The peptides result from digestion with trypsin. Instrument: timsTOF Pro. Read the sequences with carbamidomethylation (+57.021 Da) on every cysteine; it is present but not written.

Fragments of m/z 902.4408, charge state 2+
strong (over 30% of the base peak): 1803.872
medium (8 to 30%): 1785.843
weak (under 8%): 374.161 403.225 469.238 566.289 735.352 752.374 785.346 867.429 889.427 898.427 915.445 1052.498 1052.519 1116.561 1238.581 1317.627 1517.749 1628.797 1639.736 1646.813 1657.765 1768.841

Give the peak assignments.
403.23 y3, 566.29 y4, 752.37 y5, 889.43 y6, 1116.56 y8, 1317.63 y10, 1517.75 y12, 374.16 b4, 915.45 b9, 1052.52 b10, 1238.58 b11, 1657.77 b14, 735.35 y5-NH3, 1628.80 y13-NH3, 469.24 b5-H2O, 785.35 b8-NH3, 898.43 b9-NH3, 1639.74 b14-H2O, 1803.87 parent

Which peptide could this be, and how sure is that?
ASQSISNNLHWYQQK
Confidence: 0.99

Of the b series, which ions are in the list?
b4, b9, b10, b11 and b14.

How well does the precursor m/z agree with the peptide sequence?
Compared with the calculated m/z (902.4423), the error amounts to -1.6 ppm.

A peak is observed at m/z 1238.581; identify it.
The ion observed at m/z 1238.581 is b11. It represents the first 11 residues (ASQSISNNLHW), charge 1+.

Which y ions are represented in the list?
y3, y4, y5, y6, y8, y10 and y12.